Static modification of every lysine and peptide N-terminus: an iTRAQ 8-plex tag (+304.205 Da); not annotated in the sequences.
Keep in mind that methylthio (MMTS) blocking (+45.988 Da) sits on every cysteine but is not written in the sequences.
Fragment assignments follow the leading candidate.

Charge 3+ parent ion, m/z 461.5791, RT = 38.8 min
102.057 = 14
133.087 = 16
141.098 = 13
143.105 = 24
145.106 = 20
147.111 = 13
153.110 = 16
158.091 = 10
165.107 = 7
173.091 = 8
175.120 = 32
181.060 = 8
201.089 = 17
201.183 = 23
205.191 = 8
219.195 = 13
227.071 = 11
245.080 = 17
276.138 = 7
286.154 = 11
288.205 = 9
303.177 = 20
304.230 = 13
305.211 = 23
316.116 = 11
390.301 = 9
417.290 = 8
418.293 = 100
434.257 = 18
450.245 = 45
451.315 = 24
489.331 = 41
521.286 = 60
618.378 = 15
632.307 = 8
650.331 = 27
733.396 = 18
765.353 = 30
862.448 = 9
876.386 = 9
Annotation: {"imm(E)": 102.057, "y(1)-NH3": 158.091, "internal-AE-CO": 173.091, "y(1)": 175.120, "internal-AE": 201.089, "y(2)-NH3": 286.154, "y(2)": 303.177, "cleaved tag": 305.211, "internal-AED": 316.116, "a(1)": 390.301, "b(1)": 418.293, "y(3)": 450.245, "b(2)": 489.331, "y(4)": 521.286, "b(3)": 618.378, "y(5)-H2O": 632.307, "y(5)": 650.331, "b(4)": 733.396, "y(6)": 765.353, "b(5)": 862.448, "y(7)-H2O": 876.386}
Interpretation: LAEDEAFQR (99%)
Modifications: only the fixed ones | Share of listed intensity explained: 66% | Cleavages seen: 8 of 8 | Protein: Plectin (PLEC, Q15149) | Neutral mass: 1381.715 Da | Residues the ladder does not order: none

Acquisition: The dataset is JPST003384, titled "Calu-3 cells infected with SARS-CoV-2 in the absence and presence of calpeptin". The sample was sourced from Homo sapiens. Sample details: strain: Calu-3; material: cells. The sample was digested using trypsin. Spectra from TripleTOF 5600.